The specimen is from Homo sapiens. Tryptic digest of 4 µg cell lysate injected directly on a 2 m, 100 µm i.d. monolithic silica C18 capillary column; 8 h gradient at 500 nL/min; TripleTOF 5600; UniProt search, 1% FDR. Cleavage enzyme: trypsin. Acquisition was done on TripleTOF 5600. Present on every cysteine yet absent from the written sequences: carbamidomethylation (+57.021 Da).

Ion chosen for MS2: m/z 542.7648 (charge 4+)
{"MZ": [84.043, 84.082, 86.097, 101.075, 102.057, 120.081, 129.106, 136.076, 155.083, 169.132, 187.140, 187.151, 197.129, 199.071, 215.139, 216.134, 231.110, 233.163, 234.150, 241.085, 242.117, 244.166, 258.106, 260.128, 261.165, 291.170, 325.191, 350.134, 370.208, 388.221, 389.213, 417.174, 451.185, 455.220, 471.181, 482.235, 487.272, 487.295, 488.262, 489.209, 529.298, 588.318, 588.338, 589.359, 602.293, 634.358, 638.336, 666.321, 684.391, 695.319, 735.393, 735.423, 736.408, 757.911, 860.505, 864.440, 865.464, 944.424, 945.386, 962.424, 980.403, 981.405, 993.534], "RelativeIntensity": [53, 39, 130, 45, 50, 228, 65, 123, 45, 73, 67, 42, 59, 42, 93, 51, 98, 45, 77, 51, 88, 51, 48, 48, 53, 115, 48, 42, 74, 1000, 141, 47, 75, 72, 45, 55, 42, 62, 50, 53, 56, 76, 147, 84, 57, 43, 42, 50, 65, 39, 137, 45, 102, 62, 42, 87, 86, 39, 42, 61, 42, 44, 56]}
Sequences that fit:
1. ITYGETGGNSPVQEFTVPGSK, 90%
Modifications: none; Elemental formula: C95H146N24O34; Intensity explained: 55%; Backbone bonds with an ion: 9 of 20; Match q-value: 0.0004; Protein: Fibronectin (FN1, P02751); Location: 1571-1591; Taxon: Homo sapiens; Order taken from the database: I1-T2, Y3-N9, S10-Q13, S20-K21
What each peak is: imm. K-NH3 at 84.08 | imm. L/I at 86.10 | imm. E at 102.06 | imm. F at 120.08 | imm. Y at 136.08 | int(PG) at 155.08 | b2-H2O at 197.13 | b2 at 215.14 | y2-H2O at 216.13 | y2 at 234.15 | int(PGS) at 242.12 | y3 at 291.17 | int(PVQ) at 325.19 | int(YGE) at 350.13 | y4-H2O at 370.21 | y4 at 388.22 | int(TYGE) at 451.19 | y5 at 487.30 | y6 at 588.34 | y12²⁺ at 638.34 | y7 at 735.39 | y8 at 864.44 | b10-H2O at 962.42